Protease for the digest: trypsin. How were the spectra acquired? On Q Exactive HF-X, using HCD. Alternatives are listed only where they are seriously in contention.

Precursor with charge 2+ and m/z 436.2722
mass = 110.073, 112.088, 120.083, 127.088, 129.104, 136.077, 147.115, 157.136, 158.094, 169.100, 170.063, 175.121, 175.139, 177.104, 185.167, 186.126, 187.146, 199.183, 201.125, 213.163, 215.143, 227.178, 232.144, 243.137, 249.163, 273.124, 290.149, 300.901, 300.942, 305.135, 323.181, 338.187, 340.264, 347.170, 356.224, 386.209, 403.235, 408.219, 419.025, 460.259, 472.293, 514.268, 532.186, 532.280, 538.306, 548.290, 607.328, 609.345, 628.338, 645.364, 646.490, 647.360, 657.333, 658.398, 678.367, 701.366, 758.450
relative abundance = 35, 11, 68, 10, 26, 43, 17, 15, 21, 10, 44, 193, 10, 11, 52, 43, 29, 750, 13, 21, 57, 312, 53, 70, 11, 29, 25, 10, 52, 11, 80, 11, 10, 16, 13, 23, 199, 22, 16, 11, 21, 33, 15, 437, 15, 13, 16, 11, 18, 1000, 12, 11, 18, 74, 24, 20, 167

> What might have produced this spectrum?
1) LLIEIDR [0.99]

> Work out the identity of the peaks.
y1 = 175.121 | y2 = 290.149 | y3 = 403.235 | y4 = 532.280 | y5 = 645.364 | y6 = 758.450 | b2 = 227.178 | b3 = 340.264 | y1-NH3 = 158.094 | y2-NH3 = 273.124 | y3-NH3 = 386.209 | y4-H2O = 514.268 | y5-NH3 = 628.338 | a2 = 199.183 | int. IE-CO = 215.143 | int. IE = 243.137 | int. LIE = 356.224 | imm(R-NH3) = 112.088